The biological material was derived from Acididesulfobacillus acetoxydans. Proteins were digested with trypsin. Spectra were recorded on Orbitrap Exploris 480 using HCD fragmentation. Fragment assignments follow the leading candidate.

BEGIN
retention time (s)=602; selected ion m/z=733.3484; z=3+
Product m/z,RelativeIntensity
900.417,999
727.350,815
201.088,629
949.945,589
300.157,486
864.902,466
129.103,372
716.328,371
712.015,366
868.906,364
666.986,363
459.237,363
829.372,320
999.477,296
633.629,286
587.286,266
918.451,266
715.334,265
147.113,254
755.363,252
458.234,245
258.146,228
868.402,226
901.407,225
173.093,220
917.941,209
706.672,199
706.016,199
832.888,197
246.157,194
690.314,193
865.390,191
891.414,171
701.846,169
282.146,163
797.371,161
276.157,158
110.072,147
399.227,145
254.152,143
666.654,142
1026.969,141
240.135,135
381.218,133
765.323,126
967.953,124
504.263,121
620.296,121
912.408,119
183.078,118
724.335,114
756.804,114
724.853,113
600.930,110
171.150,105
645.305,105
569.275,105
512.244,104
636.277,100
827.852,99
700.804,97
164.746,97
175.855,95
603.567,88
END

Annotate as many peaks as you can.
y1 (147.11), y2 (276.16), y4 (504.26), y6 (755.36), y8++ (512.24), y10++ (636.28), y11++ (700.80), y12++ (765.32), y13++ (829.37), y14++ (864.90), y15++ (900.42), y16++ (949.95), y16+++ (633.63), y17++ (999.48), y17+++ (666.65), b2 (201.09), b3 (300.16), b4 (399.23), b16++ (912.41), y1-H2O (129.10), y2-H2O (258.15), y7-H2O (868.40), y12-NH3++ (756.80), y13-CH4SO++ (797.37), y14-CH4SO++ (832.89), y15-H2O++ (891.41), y16-CH4SO++ (917.94), b2-H2O (183.08), b3-H2O (282.15), b4-H2O (381.22), a2 (173.09), p-CH4SO+++ (712.02), p-H2O+++ (727.35), imm(H) (110.07), y16-CH4SO++ M+1 (918.45)

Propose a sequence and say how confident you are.
EAVVAAKEETM[Oxidation]HMHNEVEK
Probability: 0.85
Next best: EAVVAAKEETMHM[Oxidation]HNEVEK (0.15)